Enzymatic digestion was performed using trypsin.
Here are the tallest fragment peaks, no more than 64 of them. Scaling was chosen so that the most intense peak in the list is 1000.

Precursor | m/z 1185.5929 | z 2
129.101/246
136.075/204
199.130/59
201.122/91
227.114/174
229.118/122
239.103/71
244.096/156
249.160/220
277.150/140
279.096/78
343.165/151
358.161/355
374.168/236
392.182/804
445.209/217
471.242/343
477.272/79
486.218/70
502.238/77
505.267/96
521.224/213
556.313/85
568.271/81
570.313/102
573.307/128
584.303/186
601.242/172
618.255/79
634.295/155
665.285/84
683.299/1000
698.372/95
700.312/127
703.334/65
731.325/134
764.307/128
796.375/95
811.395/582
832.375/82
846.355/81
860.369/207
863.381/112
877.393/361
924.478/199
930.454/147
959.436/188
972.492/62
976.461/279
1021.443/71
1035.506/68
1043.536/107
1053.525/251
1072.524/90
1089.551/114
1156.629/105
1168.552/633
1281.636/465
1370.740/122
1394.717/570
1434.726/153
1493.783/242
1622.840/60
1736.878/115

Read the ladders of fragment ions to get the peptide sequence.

With m/z 1185.5929 and charge 2+, the precursor has a neutral mass of 2369.171 Da.

y series, read from the C-terminus, starting from water plus a proton (19.018):
y2 239.103: +220.085 = possibly G + Y (order not shown)
y? 683.299: +444.196 = an open gap
y? 811.395: +128.096 = K
y? 924.478: +113.083 = L/I
y? 1053.525: +129.047 = E
y? 1168.552: +115.027 = D
y? 1281.636: +113.084 = L/I
y? 1394.717: +113.081 = L/I
y? 1493.783: +99.066 = V
y? 1622.840: +129.057 = E
y? 1736.878: +114.038 = N
Going from the last y ion to the whole peptide (MH+): 633.30 = an open gap

Starting from a proton (1.007), the b series reads from the N-terminus:
b2 277.150: +276.143 = possibly L/I + Y (order not shown)
b3 392.182: +115.032 = D
b4 505.267: +113.085 = L/I
b? 877.393: +372.126 = an open gap
b? 976.461: +99.068 = V
b? 1089.551: +113.090 = L/I

b 505.267 plus y 1736.878 differs from the neutral mass plus two protons by 129.04 = E

Combined: [gap 276.143]DLENEVLLDELK[gap 444.196][gap 220.085]. These steps give only the mass of each gap. L = Leu or Ile.

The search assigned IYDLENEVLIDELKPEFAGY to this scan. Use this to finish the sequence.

IY weighs 276.147, for the gap of 276.143.
PEFA weighs 444.201, for the gap of 444.196.
GY weighs 220.085, for the gap of 220.085.
Whole peptide: calculated 2369.168 Da, measured 2369.171.

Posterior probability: 99%
Peaks accounted for:
136.075  imm Y
201.122  int. DL-CO
229.118  int. DL
239.103  y2
249.160  a2
277.150  b2
279.096  int. YD
358.161  int. DLE
374.168  b3-H2O
392.182  b3
445.209  int. PEFA
471.242  int. LIDE
477.272  a4
486.218  int. LENE
505.267  b4
521.224  int. YDLE
665.285  y6-H2O
683.299  y6
731.325  b6-NH3
811.395  y7
860.369  b7-NH3
877.393  b7
924.478  y8
959.436  b8-NH3
976.461  b8
1035.506  y9-H2O
1053.525  y9
1072.524  b9-NH3
1089.551  b9
1168.552  y10
1281.636  y11
1394.717  y12
1493.783  y13
1622.840  y14
1736.878  y15